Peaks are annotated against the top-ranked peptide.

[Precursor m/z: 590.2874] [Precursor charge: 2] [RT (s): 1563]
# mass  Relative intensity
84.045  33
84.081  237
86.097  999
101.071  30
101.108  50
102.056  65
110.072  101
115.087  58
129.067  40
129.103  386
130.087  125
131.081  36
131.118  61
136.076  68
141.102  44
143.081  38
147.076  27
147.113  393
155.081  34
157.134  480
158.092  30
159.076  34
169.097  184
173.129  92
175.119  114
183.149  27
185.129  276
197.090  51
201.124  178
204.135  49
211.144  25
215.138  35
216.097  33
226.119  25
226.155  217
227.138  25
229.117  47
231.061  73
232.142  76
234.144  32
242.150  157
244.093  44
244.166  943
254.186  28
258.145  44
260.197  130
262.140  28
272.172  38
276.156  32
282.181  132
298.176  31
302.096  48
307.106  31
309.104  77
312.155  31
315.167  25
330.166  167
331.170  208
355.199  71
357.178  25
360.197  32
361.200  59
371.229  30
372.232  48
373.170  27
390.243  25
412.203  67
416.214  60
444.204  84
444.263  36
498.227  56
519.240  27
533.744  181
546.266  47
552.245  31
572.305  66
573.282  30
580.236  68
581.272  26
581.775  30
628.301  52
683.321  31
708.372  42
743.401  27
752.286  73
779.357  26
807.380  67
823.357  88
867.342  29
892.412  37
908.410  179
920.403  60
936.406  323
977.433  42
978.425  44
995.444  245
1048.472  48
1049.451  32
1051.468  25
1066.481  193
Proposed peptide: no peptide assigned
Observed mass: 1178.560 Da

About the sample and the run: Species listed for the study: Caenorhabditis elegans and Homo sapiens. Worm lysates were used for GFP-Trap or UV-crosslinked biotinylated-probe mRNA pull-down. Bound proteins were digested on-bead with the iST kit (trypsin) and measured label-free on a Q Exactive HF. Digestion was done with trypsin. Fragmentation: HCD; instrument: Q Exactive HF.